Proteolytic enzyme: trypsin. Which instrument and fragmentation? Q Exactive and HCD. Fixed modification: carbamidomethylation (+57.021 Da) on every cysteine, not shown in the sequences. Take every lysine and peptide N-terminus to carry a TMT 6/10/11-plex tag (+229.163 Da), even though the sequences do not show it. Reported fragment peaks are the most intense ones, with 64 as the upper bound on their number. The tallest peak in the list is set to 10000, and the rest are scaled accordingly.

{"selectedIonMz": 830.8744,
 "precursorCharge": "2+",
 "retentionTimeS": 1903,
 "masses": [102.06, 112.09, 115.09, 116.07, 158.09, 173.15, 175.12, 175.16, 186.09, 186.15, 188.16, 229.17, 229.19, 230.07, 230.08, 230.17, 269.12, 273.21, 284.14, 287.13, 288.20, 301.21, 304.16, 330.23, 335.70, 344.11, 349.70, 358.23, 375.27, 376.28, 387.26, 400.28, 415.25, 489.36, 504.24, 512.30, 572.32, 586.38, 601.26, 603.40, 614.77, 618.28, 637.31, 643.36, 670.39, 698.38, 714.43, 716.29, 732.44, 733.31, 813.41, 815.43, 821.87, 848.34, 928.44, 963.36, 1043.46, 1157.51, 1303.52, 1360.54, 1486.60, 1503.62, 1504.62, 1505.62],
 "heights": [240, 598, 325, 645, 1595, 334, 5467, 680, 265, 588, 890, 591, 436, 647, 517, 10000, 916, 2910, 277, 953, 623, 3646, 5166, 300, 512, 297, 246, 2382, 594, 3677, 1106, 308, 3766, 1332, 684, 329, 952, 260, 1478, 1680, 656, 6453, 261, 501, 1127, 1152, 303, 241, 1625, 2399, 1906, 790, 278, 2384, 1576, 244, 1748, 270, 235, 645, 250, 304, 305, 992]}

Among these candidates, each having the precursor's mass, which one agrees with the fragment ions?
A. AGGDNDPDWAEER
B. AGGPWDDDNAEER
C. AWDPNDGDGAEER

B.

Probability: 0.99
Fragment matches:
mz,ion
175.12,y1
304.16,y2
504.24,y4
618.28,y5
733.31,y6
848.34,y7
963.36,y8
1303.52,y11
1360.54,y12
301.21,b1
358.23,b2
415.25,b3
512.30,b4
698.38,b5
813.41,b6
928.44,b7
1043.46,b8
1157.51,b9
158.09,y1-NH3
287.13,y2-NH3
601.26,y5-NH3
716.29,y6-NH3
273.21,a1
330.23,a2
387.26,a3
670.39,a5
821.87,p-H2O++
186.09,internal-NA
230.08,internal-DN
284.14,internal-PW
102.06,E immonium
112.09,R-NH3 immonium
230.17,whole tag